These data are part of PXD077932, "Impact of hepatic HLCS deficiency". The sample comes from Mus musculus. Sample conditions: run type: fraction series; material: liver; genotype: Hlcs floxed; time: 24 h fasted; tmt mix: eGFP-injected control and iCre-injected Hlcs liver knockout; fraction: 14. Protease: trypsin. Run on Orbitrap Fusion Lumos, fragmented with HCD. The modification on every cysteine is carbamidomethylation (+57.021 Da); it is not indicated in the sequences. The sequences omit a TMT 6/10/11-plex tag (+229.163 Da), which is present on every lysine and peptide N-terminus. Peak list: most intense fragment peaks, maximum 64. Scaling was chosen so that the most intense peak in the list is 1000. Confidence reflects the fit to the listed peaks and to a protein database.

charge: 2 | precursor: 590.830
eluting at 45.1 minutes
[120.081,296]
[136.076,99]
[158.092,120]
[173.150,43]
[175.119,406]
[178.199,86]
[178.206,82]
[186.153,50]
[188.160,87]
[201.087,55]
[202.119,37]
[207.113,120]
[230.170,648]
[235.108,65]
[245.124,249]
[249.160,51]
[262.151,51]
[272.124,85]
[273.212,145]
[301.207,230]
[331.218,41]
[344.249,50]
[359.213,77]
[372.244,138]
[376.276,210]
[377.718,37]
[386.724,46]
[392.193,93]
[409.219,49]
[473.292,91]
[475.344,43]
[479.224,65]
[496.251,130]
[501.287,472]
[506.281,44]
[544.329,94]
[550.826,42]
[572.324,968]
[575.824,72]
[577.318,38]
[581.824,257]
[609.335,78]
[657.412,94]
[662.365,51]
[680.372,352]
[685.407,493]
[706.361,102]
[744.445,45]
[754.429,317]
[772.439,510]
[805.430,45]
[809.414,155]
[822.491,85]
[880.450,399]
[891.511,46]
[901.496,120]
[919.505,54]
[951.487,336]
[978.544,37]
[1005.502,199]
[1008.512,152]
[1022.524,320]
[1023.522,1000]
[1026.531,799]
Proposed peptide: AAEAISFSR (near certain)
Molecular formula: C49[13C]4H86N13[15N]O16; Calculated mass: 1179.6451 Da; Backbone bonds with an ion: 8 of 8; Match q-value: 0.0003; From protein: Mitochondrial inner membrane m-AAA protease component paraplegin (Spg7, Q3ULF4); Species: Mus musculus; Order not fixed by the main ion series: none
Peak assignments:
* 572.324 = b4
* 230.170 = intact tag
* 772.439 = b6
* 685.407 = b5
* 501.287 = b3
* 175.119 = y1
* 880.450 = y8
* 680.372 = y6
* 754.429 = b6-H2O
* 120.081 = Imm-F
* 581.824 = parent-H2O 2+
* 245.124 = y2-NH3
* 301.207 = b1
* 809.414 = y7
* 273.212 = a1
* 372.244 = b2
* 496.251 = y4
* 158.092 = y1-NH3
* 901.496 = b7-H2O
* 207.113 = int(SF-CO)
* 657.412 = a5
* 544.329 = a4
* 392.193 = y3-NH3
* 473.292 = a3
* 272.124 = int(AEA)
* 609.335 = y5
* 479.224 = y4-NH3
* 235.108 = int(SF)
* 201.087 = int(AE)
* 919.505 = b7
* 662.365 = y6-H2O
* 262.151 = y2
* 344.249 = a2
* 409.219 = y3
* 891.511 = a7
* 744.445 = a6